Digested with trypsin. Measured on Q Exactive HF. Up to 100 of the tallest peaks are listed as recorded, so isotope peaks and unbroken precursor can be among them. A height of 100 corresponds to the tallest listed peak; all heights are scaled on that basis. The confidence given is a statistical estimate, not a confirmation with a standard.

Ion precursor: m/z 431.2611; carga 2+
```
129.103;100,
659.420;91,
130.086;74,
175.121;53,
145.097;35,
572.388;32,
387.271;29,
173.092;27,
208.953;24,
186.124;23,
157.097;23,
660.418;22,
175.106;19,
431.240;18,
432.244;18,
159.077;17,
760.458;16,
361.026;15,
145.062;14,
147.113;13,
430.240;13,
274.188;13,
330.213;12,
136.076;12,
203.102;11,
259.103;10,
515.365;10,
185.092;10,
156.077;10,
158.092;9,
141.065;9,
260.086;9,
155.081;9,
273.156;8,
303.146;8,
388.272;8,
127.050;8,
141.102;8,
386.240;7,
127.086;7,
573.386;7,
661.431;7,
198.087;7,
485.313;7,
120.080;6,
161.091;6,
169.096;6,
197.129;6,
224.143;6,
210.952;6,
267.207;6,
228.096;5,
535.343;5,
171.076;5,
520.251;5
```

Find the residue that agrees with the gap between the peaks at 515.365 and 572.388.
Observed 57.023, residue mass 57.021, matched to glycine (G).

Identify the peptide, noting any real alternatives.
TTSGKLVR, very strong

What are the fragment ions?
175.121: y1+, 274.188: y2+, 387.271: y3+, 515.365: y4+, 572.388: y5+, 659.420: y6+, 330.213: y6++, 760.458: y7+, 203.102: b2+, 158.092: y1-NH3+, 185.092: b2-H2O+, 175.106: a2+, 273.156: internal SGK, 386.240: internal SGKL, 388.272: y3+ 13C, 660.418: y6+ 13C

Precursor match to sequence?
Error -0.4 ppm vs. calculated m/z 431.2613.